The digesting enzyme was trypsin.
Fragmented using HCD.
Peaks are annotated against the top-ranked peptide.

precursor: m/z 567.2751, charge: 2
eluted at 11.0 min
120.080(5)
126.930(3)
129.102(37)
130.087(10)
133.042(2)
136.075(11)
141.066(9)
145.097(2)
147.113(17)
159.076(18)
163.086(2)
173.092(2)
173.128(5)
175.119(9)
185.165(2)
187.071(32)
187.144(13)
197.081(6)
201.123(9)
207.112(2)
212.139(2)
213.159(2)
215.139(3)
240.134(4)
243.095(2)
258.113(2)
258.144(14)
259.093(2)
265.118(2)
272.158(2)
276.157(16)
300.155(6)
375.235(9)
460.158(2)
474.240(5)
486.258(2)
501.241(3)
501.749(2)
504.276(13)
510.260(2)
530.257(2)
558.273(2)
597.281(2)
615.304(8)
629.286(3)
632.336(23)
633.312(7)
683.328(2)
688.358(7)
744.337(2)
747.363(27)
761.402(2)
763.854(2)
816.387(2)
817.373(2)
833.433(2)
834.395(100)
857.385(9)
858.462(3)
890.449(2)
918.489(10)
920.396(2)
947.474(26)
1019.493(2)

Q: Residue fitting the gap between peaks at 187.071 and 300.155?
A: Gap 113.084: leucine or isoleucine (L/I), residue mass 113.084.

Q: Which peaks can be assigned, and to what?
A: 175.119: y1+; 375.235: y3+; 504.276: y4+; 632.336: y5+; 747.363: y6+; 834.395: y7+; 947.474: y8+; 474.240: y8++; 187.071: b2+; 300.155: b3+; 615.304: y5-NH3+; 816.387: y7-H2O+; 817.373: y7-NH3+; 159.076: a2+; 272.158: a3+; 558.273: prec-H2O++; 173.128: int(IS-CO); 201.123: int(IS)

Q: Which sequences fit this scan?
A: GEISDQEVTR
Chance of being right: 99%